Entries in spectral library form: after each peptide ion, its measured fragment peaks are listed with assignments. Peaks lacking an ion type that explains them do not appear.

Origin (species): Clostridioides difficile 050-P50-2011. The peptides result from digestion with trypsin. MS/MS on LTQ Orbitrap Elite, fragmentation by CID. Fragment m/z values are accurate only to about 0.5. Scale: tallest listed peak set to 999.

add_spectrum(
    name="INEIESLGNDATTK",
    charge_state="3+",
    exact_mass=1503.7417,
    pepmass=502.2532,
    mz=np.array([353.75,357.20,391.35,400.30,410.41,420.25,428.91,453.69,470.43,535.23,599.42,649.36,686.38,696.23,706.37,707.40]),
    relInt=np.array([221,193,434,196,163,125,394,141,188,187,157,319,371,443,999,276]),
    annotation=["y7++","b3+","b7-H2O++","b7++","y8++","y4+","b8++","y9++","b4+","y5+","b5+","y6+","b6+","y13++","y7+","y7+ isotope"]
)
Posterior probability: 0.99